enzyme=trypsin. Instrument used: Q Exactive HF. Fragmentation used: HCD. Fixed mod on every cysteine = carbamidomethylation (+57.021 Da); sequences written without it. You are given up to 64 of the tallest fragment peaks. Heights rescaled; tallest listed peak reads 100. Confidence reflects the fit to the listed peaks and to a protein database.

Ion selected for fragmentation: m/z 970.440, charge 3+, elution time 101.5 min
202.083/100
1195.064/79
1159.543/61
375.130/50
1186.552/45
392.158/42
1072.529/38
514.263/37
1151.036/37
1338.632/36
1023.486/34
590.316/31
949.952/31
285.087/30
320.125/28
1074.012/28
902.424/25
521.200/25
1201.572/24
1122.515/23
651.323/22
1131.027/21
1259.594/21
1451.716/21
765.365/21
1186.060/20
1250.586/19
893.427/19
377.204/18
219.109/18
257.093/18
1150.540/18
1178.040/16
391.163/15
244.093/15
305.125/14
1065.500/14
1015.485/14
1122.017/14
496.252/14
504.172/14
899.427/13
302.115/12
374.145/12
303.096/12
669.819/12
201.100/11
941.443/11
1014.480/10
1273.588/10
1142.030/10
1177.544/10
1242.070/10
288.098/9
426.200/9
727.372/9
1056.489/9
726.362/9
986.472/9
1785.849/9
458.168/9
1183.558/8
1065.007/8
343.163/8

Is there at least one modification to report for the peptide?
Yes. On the peptide: oxidation to kynurenine on W3.

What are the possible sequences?
SNW(kyn)EAGNTFTCSVLHEGLHNHHTEK
Confidence: 90%

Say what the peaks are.
202.083 -> b2, 1195.064 -> y21++, 1159.543 -> y20++, 375.130 -> b3-NH3, 1186.552 -> y21-NH3++, 392.158 -> b3, 1072.529 -> y9, 514.263 -> y4, 1151.036 -> y20-NH3++, 1338.632 -> y11, 1023.486 -> y17++, 949.952 -> y16++, 320.125 -> int W(kyn)E, 1074.012 -> y18++, 902.424 -> y7, 521.200 -> b4, 1201.572 -> y10, 1122.515 -> y19-NH3++, 651.323 -> y5, 1131.027 -> y19++, 1451.716 -> y12, 765.365 -> y6, 1186.060 -> y21-H2O++, 1250.586 -> y22-H2O++, 377.204 -> y3, 1150.540 -> y20-H2O++, 391.163 -> int W(kyn)EA, 305.125 -> int NW(kyn), 1065.500 -> y18-NH3++, 1122.017 -> y19-H2O++, 496.252 -> y4-H2O, 504.172 -> b4-NH3, 899.427 -> y15++, 302.115 -> int W(kyn)E-H2O, 374.145 -> b3-H2O, 669.819 -> y11++, 941.443 -> y16-NH3++, 1014.480 -> y17-H2O++, 726.362 -> y12++, 1183.558 -> y10-H2O, 1065.007 -> y18-H2O++

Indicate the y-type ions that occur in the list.
y3, y4, y5, y6, y7, y9, y10, y11, y12, y15, y16, y17, y18, y19, y20 and y21.